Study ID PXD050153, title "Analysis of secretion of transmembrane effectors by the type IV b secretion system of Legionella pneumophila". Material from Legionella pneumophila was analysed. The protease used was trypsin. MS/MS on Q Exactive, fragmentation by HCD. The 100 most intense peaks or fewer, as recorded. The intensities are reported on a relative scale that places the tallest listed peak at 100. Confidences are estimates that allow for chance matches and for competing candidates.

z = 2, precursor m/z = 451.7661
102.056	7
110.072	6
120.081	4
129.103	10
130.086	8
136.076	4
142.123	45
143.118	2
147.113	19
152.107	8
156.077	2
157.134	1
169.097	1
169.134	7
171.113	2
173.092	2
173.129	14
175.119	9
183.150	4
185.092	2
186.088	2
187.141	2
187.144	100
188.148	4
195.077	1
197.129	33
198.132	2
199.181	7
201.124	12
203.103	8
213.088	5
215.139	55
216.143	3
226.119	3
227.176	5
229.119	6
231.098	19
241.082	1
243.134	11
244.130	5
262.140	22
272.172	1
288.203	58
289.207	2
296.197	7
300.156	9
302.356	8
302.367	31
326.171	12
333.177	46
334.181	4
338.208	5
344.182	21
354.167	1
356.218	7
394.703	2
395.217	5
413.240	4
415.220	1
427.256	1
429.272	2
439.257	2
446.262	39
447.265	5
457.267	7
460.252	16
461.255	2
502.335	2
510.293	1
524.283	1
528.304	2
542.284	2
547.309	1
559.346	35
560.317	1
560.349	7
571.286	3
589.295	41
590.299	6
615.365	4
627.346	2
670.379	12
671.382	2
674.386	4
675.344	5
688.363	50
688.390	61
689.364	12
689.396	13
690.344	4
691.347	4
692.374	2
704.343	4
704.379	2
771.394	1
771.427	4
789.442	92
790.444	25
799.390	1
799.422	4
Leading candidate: ITEIIADK (0.99)
Chemical formula: C40H71N9O14
Bond coverage: 7 of 7
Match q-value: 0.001
Residues whose order the peaks leave open: none
Peak labels:
ion	m/z
y1 +K	147.113
y2 +D	262.140
y3 +A	333.177
y4 +I	446.262
y5 +I	559.346
y6 +E	688.390
y7 +T	789.442
b2 +IT	215.139
b3 +E	344.182
b4 +I	457.267
y1-H2O	129.103
y1-NH3	130.086
y2-H2O	244.130
y6-H2O	670.379
y7-H2O	771.427
b2-H2O	197.129
b3-H2O	326.171
b4-H2O	439.257
a2	187.144
a4	429.272
II-CO internal	199.181
TE-CO internal	203.103
TE-H2O internal	213.088
II internal	227.176
TE internal	231.098
EI internal	243.134
IAD internal	300.156
EII-H2O internal	338.208
EII internal	356.218
IIAD internal	413.240
EIIA internal	427.256
imm. E	102.056
a2 M+1	188.148
b2-H2O M+1	198.132
b2 M+1	216.143
y3 M+1	334.181
y4 M+1	447.265
y5 M+1	560.349
y6-H2O M+1	671.382
y6 M+1	689.396
y7 M+1	790.444